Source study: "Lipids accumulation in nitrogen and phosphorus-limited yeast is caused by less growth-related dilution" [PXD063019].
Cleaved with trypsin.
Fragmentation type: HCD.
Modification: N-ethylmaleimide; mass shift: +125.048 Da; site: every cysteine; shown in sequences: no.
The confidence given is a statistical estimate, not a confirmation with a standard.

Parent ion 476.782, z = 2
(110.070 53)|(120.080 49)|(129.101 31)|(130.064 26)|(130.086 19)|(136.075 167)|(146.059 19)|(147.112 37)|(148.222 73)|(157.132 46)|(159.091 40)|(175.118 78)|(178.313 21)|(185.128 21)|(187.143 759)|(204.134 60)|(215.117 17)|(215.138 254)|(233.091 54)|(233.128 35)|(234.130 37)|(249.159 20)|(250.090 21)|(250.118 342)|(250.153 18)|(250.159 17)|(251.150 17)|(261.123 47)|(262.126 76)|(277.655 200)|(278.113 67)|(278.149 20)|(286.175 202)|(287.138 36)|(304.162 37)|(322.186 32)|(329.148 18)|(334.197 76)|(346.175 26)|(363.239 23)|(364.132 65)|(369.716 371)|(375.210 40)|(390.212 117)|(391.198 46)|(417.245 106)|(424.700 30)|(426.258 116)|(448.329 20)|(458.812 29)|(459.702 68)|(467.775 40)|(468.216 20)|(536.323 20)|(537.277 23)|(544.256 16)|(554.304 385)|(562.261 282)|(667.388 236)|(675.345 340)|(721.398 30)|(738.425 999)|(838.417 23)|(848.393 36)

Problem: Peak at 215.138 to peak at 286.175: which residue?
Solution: Difference 71.037, in line with alanine (A) (residue mass 71.037).

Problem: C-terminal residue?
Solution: Arginine, written R.

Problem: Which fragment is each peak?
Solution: y1 = 175.118, y2 = 304.162, y3 = 417.245, y4 = 554.304, y4^2 = 277.655, y5 = 667.388, y5^2 = 334.197, y6 = 738.425, y6^2 = 369.716, y7^2 = 426.258, b2 = 215.138, b3 = 286.175, b5 = 536.323, y2-17 = 287.138, y4-17 = 537.277, y6-17 = 721.398, a2 = 187.143, precursor-18^2 = 467.775, IA-28 internal = 157.132, IA internal = 185.128, IH internal = 251.150, AIH internal = 322.186, Imm-H = 110.070

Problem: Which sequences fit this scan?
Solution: TIAIHLER - 99%

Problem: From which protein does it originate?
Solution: aspartyl aminopeptidase (RHTO0S_25e01178g, A0A061BMU6, Rhodotorula toruloides), residues 170 to 177; it is shared, with other genes numbering 3.

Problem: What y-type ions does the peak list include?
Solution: y1, y2, y3, y4, y5, y6 and y7.

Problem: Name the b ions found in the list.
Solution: b2, b3 and b5.